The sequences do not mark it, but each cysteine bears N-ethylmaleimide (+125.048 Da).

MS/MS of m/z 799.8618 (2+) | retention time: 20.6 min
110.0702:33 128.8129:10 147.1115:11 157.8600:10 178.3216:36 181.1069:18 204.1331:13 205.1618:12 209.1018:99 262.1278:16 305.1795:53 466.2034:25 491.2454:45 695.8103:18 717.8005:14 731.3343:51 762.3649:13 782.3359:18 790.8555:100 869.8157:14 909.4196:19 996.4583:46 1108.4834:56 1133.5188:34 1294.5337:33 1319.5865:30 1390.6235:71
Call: HAAGEHSFGVDGETGK
ID confidence: 99%
Modifications: none
Calculated monoisotopic mass: 1597.7121 Da
Error: -1.9 ppm
Share of listed intensity explained: 89%
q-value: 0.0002
Observed mass: 1597.709 Da
Residues whose order the peaks leave open: G4-E5, G9-D11, G12-E13
Marked peaks:
110.07 → immonium H
147.11 → y1
181.11 → a2
204.13 → y2
209.10 → b2
262.13 → b3-H2O
305.18 → y3
466.20 → b5
491.25 → y5
695.81 → y14^2
717.80 → b15-H2O^2
731.33 → y15^2
762.36 → y8
790.86 → parent-H2O^2
909.42 → y9
996.46 → y10
1108.48 → b11
1133.52 → y11
1294.53 → b13
1319.59 → y13
1390.62 → y14

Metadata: Species listed for the study: Yarrowia lipolytica and Rhodotorula toruloides. The study tests whether lipid accumulation in nitrogen- or phosphorus-limited oleaginous yeasts comes from higher lipid biosynthetic flux or from less dilution by growth, using 13C-glucose tracing and quantitative proteomics in Rhodotorula toruloides and Yarrowia lipolytica. These runs are label-free, absolute-quantification proteomics of R. toruloides lysate spiked with the UPS2 standard and fractionated by reverse-phase HPLC. Sample conditions: strain: IFO0880; material: cells; method: label-free data-dependent acquisition, Orbitrap Fusion Lumos. Enzyme used for proteolysis: trypsin. MS2 fragmentation method: HCD.